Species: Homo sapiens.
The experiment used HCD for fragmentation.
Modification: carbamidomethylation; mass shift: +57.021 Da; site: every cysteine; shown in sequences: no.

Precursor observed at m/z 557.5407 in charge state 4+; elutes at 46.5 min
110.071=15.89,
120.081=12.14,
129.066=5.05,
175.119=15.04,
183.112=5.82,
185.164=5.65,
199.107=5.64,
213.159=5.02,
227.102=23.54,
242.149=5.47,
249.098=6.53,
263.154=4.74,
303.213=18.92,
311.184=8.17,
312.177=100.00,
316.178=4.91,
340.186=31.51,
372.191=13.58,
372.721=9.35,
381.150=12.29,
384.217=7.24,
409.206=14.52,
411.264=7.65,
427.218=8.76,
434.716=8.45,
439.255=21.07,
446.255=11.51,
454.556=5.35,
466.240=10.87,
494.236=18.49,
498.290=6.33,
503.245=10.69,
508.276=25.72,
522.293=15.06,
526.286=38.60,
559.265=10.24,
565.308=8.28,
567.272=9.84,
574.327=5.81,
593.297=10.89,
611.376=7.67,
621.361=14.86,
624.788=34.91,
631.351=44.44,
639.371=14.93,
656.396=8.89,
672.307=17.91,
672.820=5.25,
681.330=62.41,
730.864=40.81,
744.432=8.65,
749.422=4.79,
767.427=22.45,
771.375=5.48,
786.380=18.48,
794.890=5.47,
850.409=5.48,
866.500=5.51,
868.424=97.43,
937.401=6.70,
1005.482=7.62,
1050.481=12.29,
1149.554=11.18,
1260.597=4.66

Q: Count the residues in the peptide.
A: Residues: 20.

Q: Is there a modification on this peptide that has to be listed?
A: None.

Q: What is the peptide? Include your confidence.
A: PELVSLQVLDQHPVGTSDHR
Reliability: 0.99

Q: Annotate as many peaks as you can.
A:
110.071: immonium H
175.119: y_1
185.164: int(LV-CO)
199.107: a_2
213.159: int(LV)
227.102: b_2
242.149: int(LQ)
312.177: y_2
340.186: b_3
381.150: int(DQH)
434.716: y_8²⁺
439.255: b_4
454.556: y_12³⁺
494.236: y_9-H2O²⁺
498.290: a_5
503.245: y_9²⁺
508.276: b_5-H2O
526.286: b_5
567.272: y_10²⁺
611.376: a_6
621.361: b_6-H2O
624.788: y_11²⁺
639.371: b_6
672.307: y_6
672.820: y_12-NH3²⁺
681.330: y_12²⁺
730.864: y_13²⁺
749.422: b_7-H2O
767.427: b_7
771.375: y_7
786.380: y_14-NH3²⁺
794.890: y_14²⁺
850.409: y_8-H2O
866.500: b_8
868.424: y_8
1005.482: y_9